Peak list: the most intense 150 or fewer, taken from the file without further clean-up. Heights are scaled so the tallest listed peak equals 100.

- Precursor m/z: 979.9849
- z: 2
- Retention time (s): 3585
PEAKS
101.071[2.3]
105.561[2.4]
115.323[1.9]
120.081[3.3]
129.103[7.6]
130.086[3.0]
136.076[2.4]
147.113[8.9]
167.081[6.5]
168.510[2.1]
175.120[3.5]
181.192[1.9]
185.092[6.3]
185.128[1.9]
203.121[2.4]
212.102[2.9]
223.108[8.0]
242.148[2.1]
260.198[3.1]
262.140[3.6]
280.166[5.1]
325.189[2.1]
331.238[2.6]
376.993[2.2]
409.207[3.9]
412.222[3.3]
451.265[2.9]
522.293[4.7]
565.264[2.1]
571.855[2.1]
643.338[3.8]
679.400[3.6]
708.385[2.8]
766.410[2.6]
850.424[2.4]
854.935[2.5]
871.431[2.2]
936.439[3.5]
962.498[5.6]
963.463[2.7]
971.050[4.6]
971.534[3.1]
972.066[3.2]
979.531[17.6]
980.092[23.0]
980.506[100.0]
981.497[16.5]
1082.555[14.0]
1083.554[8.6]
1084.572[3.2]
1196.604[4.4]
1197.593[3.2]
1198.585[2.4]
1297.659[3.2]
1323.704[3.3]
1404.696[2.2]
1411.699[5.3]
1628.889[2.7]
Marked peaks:
147.113 → y1
262.140 → y2
409.207 → y3
522.293 → y4
708.385 → y6
1082.555 → y9
1196.604 → y10
1297.659 → y11
1411.699 → y12
854.935 → y15++
129.103 → y1-H2O
130.086 → y1-NH3
223.108 → a2
412.222 → internal PSLN
120.081 → imm(F)
136.076 → imm(Y)
1083.554 → y9 13C
Peptide matches: {"SYPSLNTNPNYSVIFDK": "99%"}
Modified residues: none | Calculated monoisotopic mass: 1957.9422 Da | Precursor mass error: +6.7 ppm | Explained intensity: 25% | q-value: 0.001 | Protein match: Cytochrome B translational activator CBS2 (CBS2, P14905) | Position in protein: 295-311 | Taxon: Saccharomyces cerevisiae | Order not fixed by the main ion series: S1-Y2, P3-L5, P9-Y11, S12-V13

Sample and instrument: Origin (species): Saccharomyces cerevisiae. Conditions of this sample: material: mitochondria; genotype: wild type; method: Orbitrap Exploris 480, DDA positive mode. Proteolytic enzyme: trypsin. Fragmentation = HCD.